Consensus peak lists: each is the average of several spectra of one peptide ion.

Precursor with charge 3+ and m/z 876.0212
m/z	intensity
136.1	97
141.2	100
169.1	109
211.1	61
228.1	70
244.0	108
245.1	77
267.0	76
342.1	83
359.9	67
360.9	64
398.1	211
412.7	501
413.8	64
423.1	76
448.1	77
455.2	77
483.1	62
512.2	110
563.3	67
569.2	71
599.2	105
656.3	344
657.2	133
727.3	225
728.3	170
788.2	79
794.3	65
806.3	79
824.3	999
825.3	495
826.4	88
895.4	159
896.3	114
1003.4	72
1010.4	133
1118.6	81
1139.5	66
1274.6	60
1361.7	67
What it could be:
- MYQ[Deamidated]GAGADMGGSGGMDEDAPAGSGGPGPK [fairly confident]
Modifications: deamidation on Q3 | Matched intensity: 74%
Fragment matches:
136.1	97	imm Y
141.2	100	?
169.1	109	?
211.1	61	?
228.1	70	y5^2
244.0	108	y2
245.1	77	?
267.0	76	a2
342.1	83	?
359.9	67	?
360.9	64	?
398.1	211	y4
412.7	501	y10^2
413.8	64	?
423.1	76	?
448.1	77	y11^2
455.2	77	y5
483.1	62	?
512.2	110	y6
563.3	67	?
569.2	71	?
599.2	105	y7
656.3	344	y8
657.2	133	y8 M+1
727.3	225	y9
728.3	170	?
788.2	79	?
794.3	65	y18^2
806.3	79	y10-H2O
824.3	999	y10
825.3	495	y10 M+1
826.4	88	?
895.4	159	y11
896.3	114	y11 M+1
1003.4	72	?
1010.4	133	y12
1118.6	81	?
1139.5	66	y13
1274.6	60	?
1361.7	67	?

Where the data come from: Species of origin: Zea mays. The experiment used HCD for fragmentation. Fragments were measured at unit resolution, so match them within 0.5 m/z.